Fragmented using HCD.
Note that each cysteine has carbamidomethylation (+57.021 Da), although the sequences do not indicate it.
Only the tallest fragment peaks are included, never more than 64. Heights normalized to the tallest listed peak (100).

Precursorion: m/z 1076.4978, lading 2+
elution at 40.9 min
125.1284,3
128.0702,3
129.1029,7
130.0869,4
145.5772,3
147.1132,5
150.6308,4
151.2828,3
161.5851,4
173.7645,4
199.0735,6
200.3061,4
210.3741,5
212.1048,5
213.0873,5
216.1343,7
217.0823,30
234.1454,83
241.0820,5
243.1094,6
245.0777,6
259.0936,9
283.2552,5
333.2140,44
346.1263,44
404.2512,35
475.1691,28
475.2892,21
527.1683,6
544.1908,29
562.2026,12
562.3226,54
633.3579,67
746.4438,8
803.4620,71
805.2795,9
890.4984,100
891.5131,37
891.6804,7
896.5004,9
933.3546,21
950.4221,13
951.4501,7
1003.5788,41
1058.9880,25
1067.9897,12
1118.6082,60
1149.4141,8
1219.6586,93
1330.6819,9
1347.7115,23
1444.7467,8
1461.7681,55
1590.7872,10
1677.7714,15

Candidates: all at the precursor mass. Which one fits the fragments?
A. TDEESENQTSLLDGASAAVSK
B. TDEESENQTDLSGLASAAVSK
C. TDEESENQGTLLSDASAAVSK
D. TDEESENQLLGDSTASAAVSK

Option: B; peptide: TDEESENQTDLSGLASAAVSK. b and y ions with a match: 18 for A, 23 for B, 17 for C and 17 for D.

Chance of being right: 0.99
Fragment annotation: 147.1132: y(1); 234.1454: y(2); 333.2140: y(3); 404.2512: y(4); 475.2892: y(5); 562.3226: y(6); 633.3579: y(7); 746.4438: y(8); 803.4620: y(9); 890.4984: y(10); 1003.5788: y(11); 1118.6082: y(12); 1219.6586: y(13); 1347.7115: y(14); 1461.7681: y(15); 1590.7872: y(16); 217.0823: b(2); 346.1263: b(3); 475.1691: b(4); 562.2026: b(5); 805.2795: b(7); 933.3546: b(8); 1149.4141: b(10); 129.1029: y(1)-18; 130.0869: y(1)-17; 216.1343: y(2)-18; 1330.6819: y(14)-17; 1444.7467: y(15)-17; 199.0735: b(2)-18; 544.1908: b(5)-18; 1067.9897: precursor-17(2+); 241.0820: EE-18 internal; 243.1094: NQ internal; 245.0777: DE internal; 259.0936: EE internal